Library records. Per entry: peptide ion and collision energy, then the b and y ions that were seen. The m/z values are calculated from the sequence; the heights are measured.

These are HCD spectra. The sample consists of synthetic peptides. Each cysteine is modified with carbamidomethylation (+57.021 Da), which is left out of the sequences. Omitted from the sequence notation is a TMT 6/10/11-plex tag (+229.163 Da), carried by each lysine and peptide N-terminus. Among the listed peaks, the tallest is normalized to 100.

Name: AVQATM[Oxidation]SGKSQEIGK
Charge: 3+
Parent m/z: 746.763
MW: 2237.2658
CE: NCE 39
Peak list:
(301.207;100) [b(1)]
(376.276;21) [y(1)]
(400.276;73) [b(2)]
(433.297;60) [y(2)]
(528.334;47) [b(3)]
(546.381;34) [y(3)]
(599.371;26) [b(4)]
(624.390;7) [y(7)++]
(652.901;26) [y(8)++]
(674.887;4) [b(9)++]
(675.424;18) [y(4)]
(696.417;19) [y(9)++]
(700.419;30) [b(5)]
(718.403;3) [b(10)++]
(782.432;2) [b(11)++]
(803.482;10) [y(5)]
(820.458;1) [y(11)++]
(846.953;5) [b(12)++]
(847.455;5) [b(6)]
(855.977;2) [y(12)++]
(890.514;18) [y(6)]
(903.495;2) [b(13)++]
(920.006;3) [y(13)++]
(932.006;2) [b(14)++]
(934.487;1) [b(7)]
(969.540;2) [y(14)++]

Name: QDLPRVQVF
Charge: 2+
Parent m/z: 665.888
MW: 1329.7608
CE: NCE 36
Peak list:
(166.086;12) [y(1)]
(265.155;4) [y(2)]
(358.229;12) [b(1)]
(420.250;17) [b(5)++]
(469.785;2) [b(6)++]
(473.256;85) [b(2)]
(533.814;27) [b(7)++]
(583.348;12) [b(8)++]
(586.340;60) [b(3)]
(683.393;3) [b(4)]
(745.436;27) [y(6)]
(858.520;100) [y(7)]
(938.562;2) [b(6)]
(973.547;20) [y(8)]

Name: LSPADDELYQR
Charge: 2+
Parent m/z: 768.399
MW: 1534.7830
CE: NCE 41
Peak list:
(175.119;92) [y(1)]
(303.178;19) [y(2)]
(343.254;94) [b(1)]
(430.286;79) [b(2)]
(466.241;18) [y(3)]
(527.339;1) [b(3)]
(579.325;49) [y(4)]
(598.376;16) [b(4)]
(708.367;100) [y(5)]
(713.403;41) [b(5)]
(823.394;66) [y(6)]
(828.430;70) [b(6)]
(938.421;10) [y(7)]
(957.473;63) [b(7)]
(1009.458;8) [y(8)]
(1070.557;16) [b(8)]
(1106.511;30) [y(9)]
(1193.543;22) [y(10)]
(1233.620;2) [b(9)]

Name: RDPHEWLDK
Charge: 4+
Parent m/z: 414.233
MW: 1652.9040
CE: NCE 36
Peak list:
(193.639;4) [b(1)++]
(245.808;3) [b(4)+++]
(251.153;29) [b(2)++]
(288.822;5) [b(5)+++]
(299.679;2) [b(3)++]
(350.849;10) [b(6)+++]
(368.209;65) [b(4)++]
(376.276;81) [y(1)]
(386.271;5) [b(1)]
(388.543;1) [b(7)+++]
(432.730;100) [b(5)++]
(491.303;100) [y(2)]
(501.298;37) [b(2)]
(525.770;24) [b(6)++]
(582.312;2) [b(7)++]
(598.351;3) [b(3)]
(604.387;20) [y(3)]
(735.410;3) [b(4)]
(790.466;2) [y(4)]
(864.453;7) [b(5)]

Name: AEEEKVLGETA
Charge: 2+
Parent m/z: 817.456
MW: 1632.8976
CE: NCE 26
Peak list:
(191.103;2) [y(2)]
(301.207;4) [b(1)]
(430.250;6) [b(2)]
(490.251;3) [y(5)]
(523.300;10) [b(5)++]
(559.292;6) [b(3)]
(572.834;24) [b(6)++]
(629.376;70) [b(7)++]
(657.887;19) [b(8)++]
(688.335;7) [b(4)]
(722.408;100) [b(9)++]
(772.932;76) [b(10)++]
(946.577;10) [y(7)]
(1045.593;5) [b(5)]
(1075.620;11) [y(8)]
(1144.661;5) [b(6)]
(1204.662;10) [y(9)]
(1257.745;3) [b(7)]
(1314.767;3) [b(8)]
(1333.705;11) [y(10)]
(1443.810;2) [b(9)]

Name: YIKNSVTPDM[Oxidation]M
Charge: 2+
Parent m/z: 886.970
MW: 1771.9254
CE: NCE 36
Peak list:
(150.058;6) [y(1)]
(297.094;30) [y(2)]
(393.234;37) [b(1)]
(412.121;11) [y(3)]
(506.318;20) [b(2)]
(509.173;44) [y(4)]
(532.829;66) [b(5)++]
(582.363;78) [b(6)++]
(610.221;11) [y(5)]
(632.887;100) [b(7)++]
(738.927;79) [b(9)++]
(863.576;11) [b(3)]
(977.618;14) [b(4)]
(1064.651;23) [b(5)]
(1163.719;24) [b(6)]
(1264.767;16) [b(7)]

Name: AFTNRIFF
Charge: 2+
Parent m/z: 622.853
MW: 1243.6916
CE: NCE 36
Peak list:
(166.086;8) [y(1)]
(301.207;13) [b(1)]
(313.155;10) [y(2)]
(410.237;36) [b(5)++]
(448.276;17) [b(2)]
(466.779;5) [b(6)++]
(540.314;8) [b(7)++]
(549.323;100) [b(3)]
(582.340;2) [y(4)]
(663.366;10) [b(4)]
(696.383;4) [y(5)]
(797.430;10) [y(6)]
(944.499;15) [y(7)]